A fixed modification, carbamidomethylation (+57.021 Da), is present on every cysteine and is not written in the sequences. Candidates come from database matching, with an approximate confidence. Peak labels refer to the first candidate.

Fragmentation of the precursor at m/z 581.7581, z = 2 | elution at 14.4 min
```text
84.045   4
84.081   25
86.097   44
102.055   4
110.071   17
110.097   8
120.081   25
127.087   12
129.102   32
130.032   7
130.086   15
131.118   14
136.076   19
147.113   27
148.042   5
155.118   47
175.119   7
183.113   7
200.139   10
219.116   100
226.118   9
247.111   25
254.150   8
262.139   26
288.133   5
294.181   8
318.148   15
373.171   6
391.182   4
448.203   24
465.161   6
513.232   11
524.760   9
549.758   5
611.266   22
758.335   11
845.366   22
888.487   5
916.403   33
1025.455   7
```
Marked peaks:
84.045	immonium E-H2O
84.081	immonium K-NH3
102.055	immonium E
120.081	immonium F
129.102	y1-H2O
130.086	y1-NH3
136.076	immonium Y
147.113	y1
183.113	b2-CH4SO
219.116	a2
247.111	b2
254.150	b3-CH4SO
262.139	y2
318.148	b3
373.171	y3-H2O
391.182	y3
448.203	y4
465.161	internal YGED
549.758	parent-CH4SO²⁺
611.266	y5
758.335	y6
845.366	y7
916.403	y8
Sequence: M[+15.9949]VASFYGEDK, probability 99%
Precursor error: +0.4 ppm
Intensity explained: 67%
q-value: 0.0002
Precursor neutral mass: 1161.502 Da

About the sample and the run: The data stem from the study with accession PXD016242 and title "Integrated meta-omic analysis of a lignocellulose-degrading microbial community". Experimental condition: organism: SEM1b microbial consortium (Ruminiclostridium thermocellum, Coprothermobacter proteolyticus, Methanothermobacter thermautotrophicus and others); material: cells from culture; medium: spruce cellulose medium; time: 13 h. The sample was digested using trypsin. The measurements used Q Exactive as the mass spectrometer and HCD for fragmentation.